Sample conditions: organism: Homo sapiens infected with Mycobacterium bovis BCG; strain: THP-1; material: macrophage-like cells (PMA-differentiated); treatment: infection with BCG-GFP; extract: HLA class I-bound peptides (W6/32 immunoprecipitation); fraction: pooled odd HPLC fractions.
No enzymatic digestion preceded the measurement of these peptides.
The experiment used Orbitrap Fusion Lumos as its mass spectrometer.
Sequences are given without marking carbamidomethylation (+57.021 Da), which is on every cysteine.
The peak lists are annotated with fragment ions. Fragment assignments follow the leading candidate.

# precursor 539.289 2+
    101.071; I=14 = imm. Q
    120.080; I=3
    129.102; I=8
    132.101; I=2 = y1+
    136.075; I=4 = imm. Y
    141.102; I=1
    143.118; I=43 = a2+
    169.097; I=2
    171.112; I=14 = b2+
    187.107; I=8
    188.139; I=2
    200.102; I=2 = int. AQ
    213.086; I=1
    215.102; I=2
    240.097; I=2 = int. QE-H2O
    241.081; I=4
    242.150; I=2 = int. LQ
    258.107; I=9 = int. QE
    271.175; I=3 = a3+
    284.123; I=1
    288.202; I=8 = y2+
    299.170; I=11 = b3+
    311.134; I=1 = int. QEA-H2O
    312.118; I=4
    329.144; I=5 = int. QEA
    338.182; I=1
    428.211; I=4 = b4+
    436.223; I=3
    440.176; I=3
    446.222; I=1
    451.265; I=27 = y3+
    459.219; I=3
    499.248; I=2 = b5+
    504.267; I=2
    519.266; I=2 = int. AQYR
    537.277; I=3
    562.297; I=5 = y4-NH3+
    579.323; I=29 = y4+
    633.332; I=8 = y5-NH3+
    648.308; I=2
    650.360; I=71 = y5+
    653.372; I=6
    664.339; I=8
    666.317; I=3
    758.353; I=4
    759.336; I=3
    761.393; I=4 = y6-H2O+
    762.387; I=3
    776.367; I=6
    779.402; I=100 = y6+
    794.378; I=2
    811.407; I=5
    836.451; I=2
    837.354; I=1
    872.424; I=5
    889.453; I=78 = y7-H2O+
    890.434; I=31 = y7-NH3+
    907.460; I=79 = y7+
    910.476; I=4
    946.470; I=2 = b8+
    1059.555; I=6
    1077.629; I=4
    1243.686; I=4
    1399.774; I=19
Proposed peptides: {"GLQEAQYRL": "99%"}
Modified residues: none | Elemental formula: C47H76N14O15 | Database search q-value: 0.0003 | Protein match: Probable ATP-dependent RNA helicase DDX10 (DDX10, Q13206) | Residues: 83-91